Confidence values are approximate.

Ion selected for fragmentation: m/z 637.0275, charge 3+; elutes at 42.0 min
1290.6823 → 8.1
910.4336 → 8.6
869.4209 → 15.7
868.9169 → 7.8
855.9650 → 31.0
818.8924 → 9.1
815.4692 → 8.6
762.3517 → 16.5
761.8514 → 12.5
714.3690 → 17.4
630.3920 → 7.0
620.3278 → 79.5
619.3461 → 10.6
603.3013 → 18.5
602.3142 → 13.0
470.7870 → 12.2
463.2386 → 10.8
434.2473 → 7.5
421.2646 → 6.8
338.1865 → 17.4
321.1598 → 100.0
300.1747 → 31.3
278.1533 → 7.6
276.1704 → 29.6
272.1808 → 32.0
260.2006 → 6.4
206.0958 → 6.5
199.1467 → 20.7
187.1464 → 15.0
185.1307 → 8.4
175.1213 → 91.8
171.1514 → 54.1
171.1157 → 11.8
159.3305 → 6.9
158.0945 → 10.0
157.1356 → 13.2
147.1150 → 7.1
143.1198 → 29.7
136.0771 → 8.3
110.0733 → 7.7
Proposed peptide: VVALVHGETSTGQIQELK
Match probability: 0.90
Chemical formula: C83H141N23O28 | Intensity explained: 21% | Bond coverage: 7 of 17 | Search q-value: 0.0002 | Protein match: Alanine--glyoxylate aminotransferase family protein (RAK27_04655, A0AAW9JQS2) | Residues: 137-154 | Residues whose order the peaks leave open: A3-V5, G7-T11, G12-Q13, I14-E16
Fragment ions: {"147.1150": "y1", "260.2006": "y2", "630.3920": "y5", "815.4692": "y7", "1290.6823": "y12", "714.3690": "y13 2+", "855.9650": "y16 2+", "199.1467": "b2", "171.1514": "a2", "110.0733": "imm. H"}

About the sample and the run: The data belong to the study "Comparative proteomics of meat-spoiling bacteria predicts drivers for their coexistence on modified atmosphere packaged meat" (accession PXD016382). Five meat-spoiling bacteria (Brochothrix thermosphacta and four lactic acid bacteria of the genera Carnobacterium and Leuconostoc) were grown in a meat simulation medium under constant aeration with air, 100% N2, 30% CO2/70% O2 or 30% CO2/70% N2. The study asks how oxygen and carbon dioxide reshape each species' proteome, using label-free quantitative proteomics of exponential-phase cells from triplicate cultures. Conditions of this sample: material: bacterial cells; medium: meat simulation medium; time: exponential growth phase. For digestion, trypsin was used. MS2 spectra: HCD, acquired on Q Exactive HF-X.